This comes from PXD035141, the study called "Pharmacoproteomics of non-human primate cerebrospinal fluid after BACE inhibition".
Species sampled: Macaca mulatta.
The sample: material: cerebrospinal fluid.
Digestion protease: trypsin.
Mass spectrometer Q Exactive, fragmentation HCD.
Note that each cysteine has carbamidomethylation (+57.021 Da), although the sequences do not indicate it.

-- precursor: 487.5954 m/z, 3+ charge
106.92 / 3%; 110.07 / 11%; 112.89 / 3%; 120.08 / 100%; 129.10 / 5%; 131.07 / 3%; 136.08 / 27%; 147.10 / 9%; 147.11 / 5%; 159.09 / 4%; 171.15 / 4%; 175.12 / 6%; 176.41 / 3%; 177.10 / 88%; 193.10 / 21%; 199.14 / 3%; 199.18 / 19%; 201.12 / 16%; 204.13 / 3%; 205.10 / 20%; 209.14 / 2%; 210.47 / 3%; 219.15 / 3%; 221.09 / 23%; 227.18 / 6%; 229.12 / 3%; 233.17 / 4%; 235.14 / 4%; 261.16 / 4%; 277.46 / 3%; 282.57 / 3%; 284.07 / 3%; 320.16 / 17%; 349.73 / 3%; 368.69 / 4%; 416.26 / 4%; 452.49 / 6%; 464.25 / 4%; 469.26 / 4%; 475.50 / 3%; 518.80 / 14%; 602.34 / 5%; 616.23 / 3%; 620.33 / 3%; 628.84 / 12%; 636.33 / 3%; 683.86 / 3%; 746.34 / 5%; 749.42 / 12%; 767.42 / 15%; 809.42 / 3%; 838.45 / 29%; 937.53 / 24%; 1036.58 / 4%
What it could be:
  GFGYVVAFRPYGK (99%)
Chemical formula: C72H101N17O16; Calculated monoisotopic mass: 1459.7612 Da; Share of listed intensity explained: 71%; Cleavages seen: 8 of 12; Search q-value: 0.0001; Organism: Macaca mulatta; Measured neutral mass: 1459.764 Da; Order not shown by the fragments: G1-F2, G3-Y4, F8-R9, P10-Y11
Annotated peaks:
- 120.08: imm(F)
- 177.10: a2+
- 838.45: y7+
- 136.08: imm(Y)
- 937.53: y8+
- 221.09: internal GY
- 193.10: internal GY-CO
- 205.10: b2+
- 320.16: internal GYV
- 767.42: y6+
- 518.80: y9++
- 628.84: y11++
- 147.11: y1+
- 129.10: y1-H2O+
- 469.26: y8++
- 171.15: internal VV-CO
- 464.25: y4+
- 199.14: internal VV
- 204.13: y2+
- 620.33: y11-NH3++